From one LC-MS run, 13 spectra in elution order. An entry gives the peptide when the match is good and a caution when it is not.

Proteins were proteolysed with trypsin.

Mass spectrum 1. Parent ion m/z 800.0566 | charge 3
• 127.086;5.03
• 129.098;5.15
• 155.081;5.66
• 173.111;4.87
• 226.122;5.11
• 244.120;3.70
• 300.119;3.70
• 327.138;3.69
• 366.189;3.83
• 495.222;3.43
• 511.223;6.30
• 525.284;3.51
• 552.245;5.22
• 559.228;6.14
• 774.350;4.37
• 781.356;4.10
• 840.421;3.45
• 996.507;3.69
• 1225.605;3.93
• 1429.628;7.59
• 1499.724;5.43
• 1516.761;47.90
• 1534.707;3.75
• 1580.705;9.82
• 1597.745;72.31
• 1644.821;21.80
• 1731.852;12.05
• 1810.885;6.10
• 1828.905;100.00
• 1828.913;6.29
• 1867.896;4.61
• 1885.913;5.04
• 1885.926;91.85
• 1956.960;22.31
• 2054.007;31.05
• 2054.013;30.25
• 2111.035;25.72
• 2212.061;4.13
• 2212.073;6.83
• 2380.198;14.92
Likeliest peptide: GETGPAGPSGAP(ox)GPAGSRGPP(ox)GPQGPR
Probability correct: 0.25
Marked peaks:
1828.905 y20
1885.926 y21
1516.761 y16
2054.013 y23
2111.035 y24
1956.960 y22
1644.821 y18
1731.852 y19
2212.073 y25
1810.885 y20-H2O
155.081 internal GP
1499.724 y16-NH3
552.245 b7-H2O
127.086 internal GP-CO
495.222 b6-H2O

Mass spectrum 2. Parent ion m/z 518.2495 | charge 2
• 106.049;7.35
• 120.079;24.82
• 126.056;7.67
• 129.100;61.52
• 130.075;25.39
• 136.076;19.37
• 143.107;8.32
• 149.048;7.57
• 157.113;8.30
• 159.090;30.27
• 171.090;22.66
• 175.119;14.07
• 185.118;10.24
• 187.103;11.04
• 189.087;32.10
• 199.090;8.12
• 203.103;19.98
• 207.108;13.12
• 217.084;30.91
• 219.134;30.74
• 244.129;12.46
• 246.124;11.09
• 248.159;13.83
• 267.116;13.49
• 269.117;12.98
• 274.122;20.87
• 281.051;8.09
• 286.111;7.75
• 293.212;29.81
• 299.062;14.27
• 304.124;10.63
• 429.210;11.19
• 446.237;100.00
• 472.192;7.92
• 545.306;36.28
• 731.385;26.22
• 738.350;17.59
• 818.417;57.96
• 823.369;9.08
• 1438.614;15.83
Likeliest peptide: SESWVPSSR as its M+1 isotope
Probability correct: 0.99
Marked peaks:
446.237 y4
818.417 y7
545.306 y5
189.087 a2
217.084 b2
159.090 immonium W
731.385 y6
274.122 internal SW
175.119 y1
429.210 y4-NH3
246.124 internal SW-CO

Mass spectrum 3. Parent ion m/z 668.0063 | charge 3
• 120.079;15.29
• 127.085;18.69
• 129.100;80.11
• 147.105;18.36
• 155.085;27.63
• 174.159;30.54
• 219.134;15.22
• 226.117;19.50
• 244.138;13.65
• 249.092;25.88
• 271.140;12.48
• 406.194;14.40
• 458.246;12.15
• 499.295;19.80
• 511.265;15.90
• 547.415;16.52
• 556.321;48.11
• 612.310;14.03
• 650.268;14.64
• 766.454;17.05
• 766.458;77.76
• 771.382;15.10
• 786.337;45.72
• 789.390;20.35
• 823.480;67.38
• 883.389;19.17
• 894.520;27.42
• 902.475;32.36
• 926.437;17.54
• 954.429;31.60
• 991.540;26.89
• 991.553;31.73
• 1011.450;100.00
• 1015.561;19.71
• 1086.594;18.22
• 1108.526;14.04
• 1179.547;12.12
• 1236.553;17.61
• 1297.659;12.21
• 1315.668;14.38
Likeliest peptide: no confident match

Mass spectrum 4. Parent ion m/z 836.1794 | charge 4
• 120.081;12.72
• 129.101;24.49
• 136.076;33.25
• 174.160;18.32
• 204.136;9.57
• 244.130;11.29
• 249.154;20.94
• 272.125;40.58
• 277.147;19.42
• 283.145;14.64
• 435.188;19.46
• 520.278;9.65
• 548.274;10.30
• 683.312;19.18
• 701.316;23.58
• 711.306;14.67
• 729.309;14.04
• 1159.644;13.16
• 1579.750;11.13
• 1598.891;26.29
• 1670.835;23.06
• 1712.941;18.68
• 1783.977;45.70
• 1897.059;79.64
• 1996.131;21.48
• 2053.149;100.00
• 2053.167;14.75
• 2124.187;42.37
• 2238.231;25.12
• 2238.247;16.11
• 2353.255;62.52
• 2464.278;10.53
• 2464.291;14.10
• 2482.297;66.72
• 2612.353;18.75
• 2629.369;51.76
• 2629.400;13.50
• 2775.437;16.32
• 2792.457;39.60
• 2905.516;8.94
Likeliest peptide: DGVYLYFEDNAGVIVNPKGEMKGSAITGPVAK as its M+2 isotope
Probability correct: 0.85
Marked peaks:
2053.149 y21
1897.059 y19
2482.297 y25
2353.255 y24
2629.369 y26
1783.977 y18
2124.187 y22
272.125 b3
136.076 immonium Y
2238.231 y23
129.101 y1-H2O
1996.131 y20
435.188 b4
2612.353 y26-NH3
2464.291 y25-H2O
1159.644 y12
120.081 immonium F
244.130 a3
548.274 b5
520.278 a5
2905.516 y28

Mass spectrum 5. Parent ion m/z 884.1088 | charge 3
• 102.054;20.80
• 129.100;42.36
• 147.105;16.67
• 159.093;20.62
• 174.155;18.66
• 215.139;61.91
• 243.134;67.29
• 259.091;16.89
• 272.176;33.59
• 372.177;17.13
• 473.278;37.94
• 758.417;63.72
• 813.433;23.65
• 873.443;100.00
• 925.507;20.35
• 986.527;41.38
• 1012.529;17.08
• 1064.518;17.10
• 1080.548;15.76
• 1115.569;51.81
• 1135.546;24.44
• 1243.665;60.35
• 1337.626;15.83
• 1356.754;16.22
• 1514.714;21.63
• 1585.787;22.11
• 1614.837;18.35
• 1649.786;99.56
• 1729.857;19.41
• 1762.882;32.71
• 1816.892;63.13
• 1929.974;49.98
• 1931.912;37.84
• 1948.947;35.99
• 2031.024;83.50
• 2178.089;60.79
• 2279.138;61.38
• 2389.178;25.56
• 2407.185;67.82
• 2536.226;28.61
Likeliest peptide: IEETFTLSDEEIKEIN(deam)GLDQGLR
Probability correct: 0.99
Marked peaks:
873.443 y8
2031.024 y18
243.134 b2
758.417 y7
1816.892 y16
215.139 a2
2279.138 y20
2178.089 y19
1243.665 y11
1115.569 y10
1929.974 y17
986.527 y9
1931.912 b17-H2O
102.054 immonium E
1729.857 y15
1614.837 y14
372.177 b3
259.091 internal EE
1356.754 y12
1080.548 y19-H2O²⁺

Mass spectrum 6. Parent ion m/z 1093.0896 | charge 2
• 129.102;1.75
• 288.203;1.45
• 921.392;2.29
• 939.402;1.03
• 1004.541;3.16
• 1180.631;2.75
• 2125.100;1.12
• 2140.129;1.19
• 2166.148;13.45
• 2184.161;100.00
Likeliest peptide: RPLLISAAENDTIFPEELR as its M+1 isotope
Probability correct: 0.60
Marked peaks:
2184.161 p
1004.541 y8
1180.631 b11
288.203 y2

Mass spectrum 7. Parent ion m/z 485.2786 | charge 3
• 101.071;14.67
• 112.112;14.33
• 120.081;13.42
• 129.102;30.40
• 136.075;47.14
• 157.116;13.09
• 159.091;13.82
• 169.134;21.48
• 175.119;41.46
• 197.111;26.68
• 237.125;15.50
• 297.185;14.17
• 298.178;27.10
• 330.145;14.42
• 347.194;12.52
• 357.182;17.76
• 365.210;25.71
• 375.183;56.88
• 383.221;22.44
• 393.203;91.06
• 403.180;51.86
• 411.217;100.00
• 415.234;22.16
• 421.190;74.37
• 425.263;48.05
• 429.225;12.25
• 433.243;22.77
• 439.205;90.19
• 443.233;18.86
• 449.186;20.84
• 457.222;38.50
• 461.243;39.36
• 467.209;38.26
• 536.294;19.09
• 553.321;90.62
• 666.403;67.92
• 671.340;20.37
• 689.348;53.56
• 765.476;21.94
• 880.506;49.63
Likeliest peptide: (+26)-LGTYIDVLQIHR
Probability correct: 0.90
Marked peaks:
553.321 y4
666.403 y5
689.348 b6
880.506 y7
425.263 y3
136.075 immonium Y
175.119 y1
461.243 b4
298.178 b3
433.243 a4
765.476 y6
169.134 a2
671.340 b6-H2O
536.294 y4-NH3
443.233 b4-H2O
101.071 immonium Q
112.112 a1

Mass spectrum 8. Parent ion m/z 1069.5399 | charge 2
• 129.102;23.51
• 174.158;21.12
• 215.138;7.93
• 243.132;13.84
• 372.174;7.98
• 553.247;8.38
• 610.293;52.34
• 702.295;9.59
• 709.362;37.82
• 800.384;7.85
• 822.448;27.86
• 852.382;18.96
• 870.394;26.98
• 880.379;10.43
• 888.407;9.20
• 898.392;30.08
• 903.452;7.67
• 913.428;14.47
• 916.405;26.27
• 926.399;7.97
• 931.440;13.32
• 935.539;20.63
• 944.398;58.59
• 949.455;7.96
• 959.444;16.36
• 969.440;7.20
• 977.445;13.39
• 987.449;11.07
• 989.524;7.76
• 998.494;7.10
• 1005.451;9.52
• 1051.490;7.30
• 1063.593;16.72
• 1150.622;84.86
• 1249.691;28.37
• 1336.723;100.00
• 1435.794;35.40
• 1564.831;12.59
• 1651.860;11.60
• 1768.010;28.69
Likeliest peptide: LEENSEVSVSQLIVGSSGFR as its M+1 isotope
Probability correct: 0.99
Marked peaks:
1336.723 y13
1150.622 y11
610.293 y6
709.362 y7
1435.794 y14
1249.691 y12
822.448 y8
870.394 b8-H2O
935.539 y9
1063.593 y10
243.132 b2
1564.831 y15
1651.860 y16
987.449 b9
702.295 b6
888.407 b8
372.174 b3
215.138 a2
969.440 b9-H2O

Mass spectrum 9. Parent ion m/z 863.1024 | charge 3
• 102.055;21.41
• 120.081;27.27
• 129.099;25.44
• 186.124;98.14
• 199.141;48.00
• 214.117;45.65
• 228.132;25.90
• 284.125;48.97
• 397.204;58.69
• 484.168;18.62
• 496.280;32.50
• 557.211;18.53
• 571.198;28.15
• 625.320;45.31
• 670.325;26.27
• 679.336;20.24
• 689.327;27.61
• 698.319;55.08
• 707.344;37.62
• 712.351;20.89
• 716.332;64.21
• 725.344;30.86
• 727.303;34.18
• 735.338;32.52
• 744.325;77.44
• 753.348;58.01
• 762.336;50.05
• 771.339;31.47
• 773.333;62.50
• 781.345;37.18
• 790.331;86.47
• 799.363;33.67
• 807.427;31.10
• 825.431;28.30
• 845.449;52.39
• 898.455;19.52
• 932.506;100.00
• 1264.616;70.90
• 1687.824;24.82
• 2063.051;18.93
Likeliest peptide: GGVNVETLQPTGDADSISASIENALK as its M+1 isotope
Probability correct: 0.60
Marked peaks:
932.506 y9
186.124 a3
214.117 b3
102.055 immonium E
898.455 b9

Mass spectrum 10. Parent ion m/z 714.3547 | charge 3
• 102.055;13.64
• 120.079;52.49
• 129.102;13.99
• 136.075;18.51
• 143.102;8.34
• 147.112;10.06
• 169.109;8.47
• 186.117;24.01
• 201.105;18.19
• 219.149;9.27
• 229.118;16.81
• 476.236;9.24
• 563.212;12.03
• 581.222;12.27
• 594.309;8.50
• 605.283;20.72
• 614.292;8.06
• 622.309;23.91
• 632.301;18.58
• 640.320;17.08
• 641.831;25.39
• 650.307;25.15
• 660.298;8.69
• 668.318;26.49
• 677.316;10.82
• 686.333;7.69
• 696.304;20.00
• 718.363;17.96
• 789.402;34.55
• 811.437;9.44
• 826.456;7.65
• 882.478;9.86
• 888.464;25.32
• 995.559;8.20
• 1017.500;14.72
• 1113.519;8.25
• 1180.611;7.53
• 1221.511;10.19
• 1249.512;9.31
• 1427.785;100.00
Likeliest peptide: FDLATQYGNLEVALEEAEK as its M+1 isotope
Probability correct: 0.85
Marked peaks:
120.079 immonium F
789.402 y7
888.464 y8
605.283 y5
136.075 immonium Y
718.363 y6
1017.500 y9
129.102 y1-H2O
102.055 immonium E
147.112 y1
476.236 y4

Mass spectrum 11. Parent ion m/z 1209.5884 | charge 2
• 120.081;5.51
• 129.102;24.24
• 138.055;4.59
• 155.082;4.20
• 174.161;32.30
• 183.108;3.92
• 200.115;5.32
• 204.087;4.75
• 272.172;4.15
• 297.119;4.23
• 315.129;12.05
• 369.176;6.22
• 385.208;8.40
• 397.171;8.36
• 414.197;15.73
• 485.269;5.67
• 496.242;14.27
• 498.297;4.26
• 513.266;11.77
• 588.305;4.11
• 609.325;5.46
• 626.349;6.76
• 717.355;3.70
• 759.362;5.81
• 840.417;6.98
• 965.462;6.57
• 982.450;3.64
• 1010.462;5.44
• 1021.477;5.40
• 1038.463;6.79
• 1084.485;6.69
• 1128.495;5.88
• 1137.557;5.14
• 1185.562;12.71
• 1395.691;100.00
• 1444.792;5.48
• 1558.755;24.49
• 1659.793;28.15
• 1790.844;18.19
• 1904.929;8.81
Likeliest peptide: QADVVLMTYPLGYFTETSQPR as its M+2 isotope
Probability correct: 0.90
Marked peaks:
1395.691 y12
1659.793 y14
1558.755 y13
1790.844 y15
414.197 b4
496.242 b5-NH3
1185.562 y10
315.129 b3
513.266 b5
385.208 internal ADVV
397.171 b4-NH3
840.417 b8-H2O
626.349 b6
965.462 y8
485.269 a5
120.081 immonium F
609.325 b6-NH3
297.119 b3-H2O
272.172 y2
588.305 y5
717.355 y6

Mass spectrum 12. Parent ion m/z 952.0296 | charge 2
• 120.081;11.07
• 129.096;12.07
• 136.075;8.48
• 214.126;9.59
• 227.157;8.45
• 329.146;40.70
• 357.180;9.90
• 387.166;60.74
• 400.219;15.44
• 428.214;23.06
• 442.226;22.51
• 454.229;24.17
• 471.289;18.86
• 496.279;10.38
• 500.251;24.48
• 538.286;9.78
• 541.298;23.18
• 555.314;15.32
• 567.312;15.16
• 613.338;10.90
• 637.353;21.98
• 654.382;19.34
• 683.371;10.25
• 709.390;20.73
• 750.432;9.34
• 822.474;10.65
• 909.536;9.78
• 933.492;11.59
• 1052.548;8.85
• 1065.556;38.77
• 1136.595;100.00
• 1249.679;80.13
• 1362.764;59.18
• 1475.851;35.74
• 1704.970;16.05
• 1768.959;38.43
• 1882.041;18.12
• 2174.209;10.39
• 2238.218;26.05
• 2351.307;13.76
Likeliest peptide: VN(deam)NVLLIADQLAAISGYK
Probability correct: 0.75
Lower-ranked matches: VNN(deam)VLLIADQLAAISGYK (confidence 0.25)
Marked peaks (top candidate):
1136.595 y11
1249.679 y12
1362.764 y13
329.146 b3
1065.556 y10
1475.851 y14
454.229 y4
541.298 b5
428.214 b4
442.226 internal N(deam)NVL
637.353 b6-NH3
709.390 y7
654.382 b6
400.219 a4
567.312 y5
822.474 y8
357.180 internal DQL
136.075 immonium Y

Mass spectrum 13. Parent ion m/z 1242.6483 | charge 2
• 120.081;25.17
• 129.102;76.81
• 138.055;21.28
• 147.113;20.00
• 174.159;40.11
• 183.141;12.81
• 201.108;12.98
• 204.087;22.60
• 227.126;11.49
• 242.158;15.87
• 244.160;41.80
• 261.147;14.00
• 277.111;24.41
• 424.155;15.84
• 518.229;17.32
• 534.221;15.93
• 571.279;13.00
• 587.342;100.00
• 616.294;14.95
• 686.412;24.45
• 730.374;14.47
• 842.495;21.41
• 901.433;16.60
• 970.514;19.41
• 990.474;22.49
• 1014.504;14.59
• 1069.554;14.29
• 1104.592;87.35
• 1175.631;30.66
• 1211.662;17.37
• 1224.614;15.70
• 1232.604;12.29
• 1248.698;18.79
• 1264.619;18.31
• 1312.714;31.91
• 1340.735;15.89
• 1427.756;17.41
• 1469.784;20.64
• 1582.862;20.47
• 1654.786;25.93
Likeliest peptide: SSGVN(deam)GIEGVIEEIQQGVVPETIK as its M+1 isotope
Probability correct: 0.90
Marked peaks:
587.342 y5
129.102 y1-H2O
686.412 y6
842.495 y8
1469.784 y13
1582.862 y14
147.113 y1
901.433 b10
1340.735 y12
616.294 b7
1014.504 b11